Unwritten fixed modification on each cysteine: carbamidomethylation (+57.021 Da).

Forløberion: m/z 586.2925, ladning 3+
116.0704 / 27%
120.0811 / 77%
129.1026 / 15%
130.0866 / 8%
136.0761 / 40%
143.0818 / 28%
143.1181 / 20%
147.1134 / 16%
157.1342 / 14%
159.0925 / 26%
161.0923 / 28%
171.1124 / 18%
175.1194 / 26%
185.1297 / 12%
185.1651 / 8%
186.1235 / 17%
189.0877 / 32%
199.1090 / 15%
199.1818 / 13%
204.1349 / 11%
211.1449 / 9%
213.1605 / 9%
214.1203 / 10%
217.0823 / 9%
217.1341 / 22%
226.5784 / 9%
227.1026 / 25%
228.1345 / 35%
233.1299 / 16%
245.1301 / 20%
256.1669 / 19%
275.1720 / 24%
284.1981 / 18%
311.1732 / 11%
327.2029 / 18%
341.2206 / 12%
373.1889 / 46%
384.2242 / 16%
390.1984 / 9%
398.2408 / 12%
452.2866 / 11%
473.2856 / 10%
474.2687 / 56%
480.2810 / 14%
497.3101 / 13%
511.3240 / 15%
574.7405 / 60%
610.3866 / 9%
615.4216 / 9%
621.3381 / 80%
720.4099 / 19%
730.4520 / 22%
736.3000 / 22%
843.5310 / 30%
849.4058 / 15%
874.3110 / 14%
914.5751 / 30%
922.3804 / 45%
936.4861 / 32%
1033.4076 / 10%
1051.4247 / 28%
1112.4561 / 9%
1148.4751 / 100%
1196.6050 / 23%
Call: STPFQPYSEVFGIQ[+0.9840]R
How sure: tentative
Other contenders: STPFQPYSEVFGLQ[+0.9840]R (tentative)
These differ only by I and L, which have the same mass.
Neutral mass: 1755.856 Da
Identified fragments for the leading candidate: F immonium (120.0811); Y immonium (136.0761); a2 (161.0923); y1 (175.1194); b2 (189.0877); y5 2+ (311.1732); int(PFQ) (373.1889); y4 (474.2687); y5 (621.3381); y6 (720.4099); y8 (936.4861); y10 (1196.6050)

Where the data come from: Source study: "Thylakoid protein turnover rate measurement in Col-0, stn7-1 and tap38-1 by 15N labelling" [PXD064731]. The sample comes from Arabidopsis thaliana. Recorded for this sample: strain: Col-0; genotype: wild type; treatment: 15N metabolic labelling. The protein sample was treated with trypsin for digestion. Fragmentation: HCD; instrument: Orbitrap Exploris 240.